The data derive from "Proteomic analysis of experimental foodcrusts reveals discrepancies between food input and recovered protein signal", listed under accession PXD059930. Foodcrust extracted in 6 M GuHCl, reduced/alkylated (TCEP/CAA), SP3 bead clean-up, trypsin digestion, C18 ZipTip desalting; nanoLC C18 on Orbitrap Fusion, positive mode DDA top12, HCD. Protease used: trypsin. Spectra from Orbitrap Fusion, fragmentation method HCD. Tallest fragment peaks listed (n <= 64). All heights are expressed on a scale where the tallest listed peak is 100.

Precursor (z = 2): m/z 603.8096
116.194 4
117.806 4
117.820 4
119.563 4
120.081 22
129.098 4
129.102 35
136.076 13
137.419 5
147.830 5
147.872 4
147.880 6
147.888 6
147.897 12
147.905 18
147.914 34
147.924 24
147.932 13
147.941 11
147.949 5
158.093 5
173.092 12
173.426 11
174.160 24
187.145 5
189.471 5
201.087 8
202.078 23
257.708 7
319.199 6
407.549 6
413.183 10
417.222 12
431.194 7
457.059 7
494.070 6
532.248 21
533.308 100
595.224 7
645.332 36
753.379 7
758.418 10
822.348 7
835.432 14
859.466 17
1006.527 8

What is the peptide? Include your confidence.
EAFTIIDQNR (prob. 0.99)

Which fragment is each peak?
immonium F 120.081, y1-NH3 158.093, a2 173.092, b2 201.087, y3 417.222, b4-H2O 431.194, y4 532.248, y5 645.332, y6 758.418, y7 859.466, y8 1006.527

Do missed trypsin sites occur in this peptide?
No.

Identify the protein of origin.
Myosin regulatory light chain 2 (mlc-2, Q7ZZN0, Salmo salar), residues 34 to 43; the same sequence is also encoded elsewhere (other genes: 2).